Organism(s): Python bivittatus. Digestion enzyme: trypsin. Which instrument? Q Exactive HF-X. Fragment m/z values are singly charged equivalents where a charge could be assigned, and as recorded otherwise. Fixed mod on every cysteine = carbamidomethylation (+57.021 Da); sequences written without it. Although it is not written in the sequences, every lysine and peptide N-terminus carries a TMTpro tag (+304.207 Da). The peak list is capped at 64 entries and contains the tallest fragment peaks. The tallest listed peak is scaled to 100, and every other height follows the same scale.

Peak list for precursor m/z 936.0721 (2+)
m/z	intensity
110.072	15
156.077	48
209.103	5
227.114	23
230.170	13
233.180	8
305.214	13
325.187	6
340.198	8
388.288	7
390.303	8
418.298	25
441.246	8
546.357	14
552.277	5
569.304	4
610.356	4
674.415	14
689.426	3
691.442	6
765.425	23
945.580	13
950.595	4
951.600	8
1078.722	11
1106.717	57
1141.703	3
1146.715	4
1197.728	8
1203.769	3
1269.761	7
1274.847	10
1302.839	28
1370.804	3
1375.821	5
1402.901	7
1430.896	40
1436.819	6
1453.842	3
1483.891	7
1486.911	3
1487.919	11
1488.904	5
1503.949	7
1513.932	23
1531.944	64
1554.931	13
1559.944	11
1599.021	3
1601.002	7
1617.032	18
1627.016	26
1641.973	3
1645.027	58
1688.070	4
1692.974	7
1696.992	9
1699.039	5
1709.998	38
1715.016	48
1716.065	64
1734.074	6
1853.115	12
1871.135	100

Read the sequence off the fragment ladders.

The precursor at m/z 936.0721 with charge 2+ has a neutral mass of 1870.130 Da.

We read the y series from the C-terminus, starting from water plus a proton (19.018):
y1 156.077: +137.059 = H
y2 227.114: +71.037 = A
y3 340.198: +113.084 = L/I
y4 441.246: +101.048 = T
y5 569.304: +128.058 = Q
y7 765.425: +196.121 = maybe P + V; order not shown
y8 1197.728: +432.303 = K(+304.21)
y10 1453.842: +256.114 = tentatively Q + Q
Remaining mass between the last y ion and MH+: 417.29 = L/I with the terminal +304.21

Reading the b ions from the N-terminus, with a proton (1.007) as the start:
b1 418.298: +417.291 = L/I with the terminal +304.21
b2 546.357: +128.059 = Q
b3 674.415: +128.058 = Q
b4 1106.717: +432.302 = K(+304.21)
b5 1203.769: +97.052 = P
b6 1302.839: +99.070 = V
b7 1430.896: +128.057 = Q
b8 1531.944: +101.048 = T
b9 1645.027: +113.083 = L/I
b10 1716.065: +71.038 = A
Remainder from the last b ion to MH+ minus water: 137.06 = H

This spectrum was matched to LQQKPVQTLAH, which has a computed mass of 1870.129 Da. These steps cannot tell L from I.

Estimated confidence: very strong
Marked peaks: y1 156.08, y2 227.11, y3 340.20, y4 441.25, y5 569.30, y7 765.43, y8 1197.73, y10 1453.84, b1 418.30, b2 546.36, b3 674.42, b4 1106.72, b5 1203.77, b6 1302.84, b7 1430.90, b8 1531.94, b9 1645.03, b10 1716.07, y2-H2O 209.10, y5-NH3 552.28, y10-NH3 1436.82, b8-H2O 1513.93, b9-H2O 1627.02, b10-NH3 1699.04, a1 390.30, a4 1078.72, a6 1274.85, a7 1402.90, a8 1503.95, a9 1617.03, a10 1688.07, precursor 1871.14, internal PVQ 325.19, internal PVQTLA 610.36, internal QQK 689.43, immonium H 110.07, intact tag 305.21